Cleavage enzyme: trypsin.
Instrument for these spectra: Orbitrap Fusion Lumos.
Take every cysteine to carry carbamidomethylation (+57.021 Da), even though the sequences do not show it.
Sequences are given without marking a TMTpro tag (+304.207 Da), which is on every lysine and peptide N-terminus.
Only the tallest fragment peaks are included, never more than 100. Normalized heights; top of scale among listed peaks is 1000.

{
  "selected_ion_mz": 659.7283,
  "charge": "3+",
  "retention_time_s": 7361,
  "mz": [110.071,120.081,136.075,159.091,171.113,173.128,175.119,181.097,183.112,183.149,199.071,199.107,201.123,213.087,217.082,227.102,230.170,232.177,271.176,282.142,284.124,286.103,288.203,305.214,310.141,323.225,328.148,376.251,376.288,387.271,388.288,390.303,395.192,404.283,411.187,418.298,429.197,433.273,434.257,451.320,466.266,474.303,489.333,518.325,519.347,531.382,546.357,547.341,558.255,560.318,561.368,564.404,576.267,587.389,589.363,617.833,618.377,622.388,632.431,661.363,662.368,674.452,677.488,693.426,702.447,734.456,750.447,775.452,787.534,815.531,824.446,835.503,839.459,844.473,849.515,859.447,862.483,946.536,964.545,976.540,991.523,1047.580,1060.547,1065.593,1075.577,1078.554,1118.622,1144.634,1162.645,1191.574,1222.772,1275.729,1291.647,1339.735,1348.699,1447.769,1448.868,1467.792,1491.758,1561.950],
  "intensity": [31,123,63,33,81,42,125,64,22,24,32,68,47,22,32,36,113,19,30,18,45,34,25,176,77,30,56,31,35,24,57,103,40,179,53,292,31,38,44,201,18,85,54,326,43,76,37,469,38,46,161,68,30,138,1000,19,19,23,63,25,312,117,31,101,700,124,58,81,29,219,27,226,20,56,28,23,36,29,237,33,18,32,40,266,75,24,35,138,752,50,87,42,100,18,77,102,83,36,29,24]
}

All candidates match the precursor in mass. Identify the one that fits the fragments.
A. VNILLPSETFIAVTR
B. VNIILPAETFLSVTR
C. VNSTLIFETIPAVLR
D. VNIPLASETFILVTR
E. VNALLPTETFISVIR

E

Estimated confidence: 99%
What each peak is:
- y1, 175.119
- y2, 288.203
- y3, 387.271
- y4, 474.303
- y5, 587.389
- y6, 734.456
- y7, 835.503
- y8, 964.545
- y9, 1065.593
- y10, 1162.645
- y11, 1275.729
- b1, 404.283
- b2, 518.325
- b3, 589.363
- b4, 702.447
- b5, 815.531
- y2-NH3, 271.176
- y8-H2O, 946.536
- y9-H2O, 1047.580
- y10-H2O, 1144.634
- a1, 376.288
- a3, 561.368
- a4, 674.452
- a5, 787.534
- internal PT-CO, 171.113
- internal IS-CO, 173.128
- internal PT-H2O, 181.097
- internal IS-H2O, 183.112
- internal PT, 199.107
- internal IS, 201.123
- internal PTE-H2O, 310.141
- internal PTE, 328.148
- internal PTET, 429.197
- internal PTETF, 576.267
- immonium F, 120.081
- cleaved tag, 305.214